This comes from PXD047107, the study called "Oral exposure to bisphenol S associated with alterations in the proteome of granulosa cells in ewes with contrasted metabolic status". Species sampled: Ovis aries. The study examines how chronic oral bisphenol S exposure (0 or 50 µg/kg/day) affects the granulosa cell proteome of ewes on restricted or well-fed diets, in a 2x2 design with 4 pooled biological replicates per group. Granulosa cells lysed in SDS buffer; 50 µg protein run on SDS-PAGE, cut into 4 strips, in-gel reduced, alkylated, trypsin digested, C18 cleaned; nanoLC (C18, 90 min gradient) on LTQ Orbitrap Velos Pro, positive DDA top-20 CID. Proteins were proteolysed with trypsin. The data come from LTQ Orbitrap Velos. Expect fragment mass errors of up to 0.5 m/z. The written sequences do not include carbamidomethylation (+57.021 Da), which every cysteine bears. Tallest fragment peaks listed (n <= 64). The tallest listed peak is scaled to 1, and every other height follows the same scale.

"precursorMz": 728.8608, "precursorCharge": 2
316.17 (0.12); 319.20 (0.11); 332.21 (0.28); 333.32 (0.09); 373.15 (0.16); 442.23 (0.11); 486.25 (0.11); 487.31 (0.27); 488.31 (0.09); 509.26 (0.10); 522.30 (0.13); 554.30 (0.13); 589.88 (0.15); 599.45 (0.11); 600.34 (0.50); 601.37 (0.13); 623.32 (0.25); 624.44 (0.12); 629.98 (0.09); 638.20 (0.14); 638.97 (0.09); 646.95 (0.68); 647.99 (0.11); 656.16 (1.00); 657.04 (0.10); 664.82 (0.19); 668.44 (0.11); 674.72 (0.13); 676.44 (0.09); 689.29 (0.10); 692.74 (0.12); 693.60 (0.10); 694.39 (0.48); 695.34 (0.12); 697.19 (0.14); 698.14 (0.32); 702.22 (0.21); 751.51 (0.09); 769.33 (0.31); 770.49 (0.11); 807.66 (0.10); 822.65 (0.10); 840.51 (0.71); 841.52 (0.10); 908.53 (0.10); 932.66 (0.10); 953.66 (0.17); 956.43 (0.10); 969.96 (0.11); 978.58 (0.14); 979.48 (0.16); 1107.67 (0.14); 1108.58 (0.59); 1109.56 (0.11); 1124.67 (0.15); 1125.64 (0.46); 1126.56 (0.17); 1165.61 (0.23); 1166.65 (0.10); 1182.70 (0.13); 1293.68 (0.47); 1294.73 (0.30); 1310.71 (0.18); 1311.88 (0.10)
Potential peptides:
* QGFGNIATNAEGKK + a sodium ion in place of a proton (+21.982 Da) (site open) | fairly confident
Precursor neutral mass: 1455.707 Da
Peak annotations:
ion	m/z
b3-NH3	316.17
y3	332.21
b4-NH3	373.15
b5-H2O	486.25
b5-NH3	487.31
b5-NH3 isotope	488.31
y5	554.30
b6-H2O	599.45
b6-NH3	600.34
b6-NH3 isotope	601.37
b13++ or y13-H2O++	656.16
y6	668.44
y7-H2O	751.51
y7	769.33
y7 isotope	770.49
y8	840.51
y8 isotope	841.52
y9	953.66
b11-H2O or y11-NH3	1107.67
b11-NH3	1108.58
b11-NH3 isotope	1109.56
y11	1124.67
b11	1125.64
b11 isotope	1126.56
b12-NH3	1165.61
b12-NH3 isotope	1166.65
b12	1182.70
b13-NH3	1293.68
b13-NH3 isotope	1294.73
b13	1310.71
b13 isotope	1311.88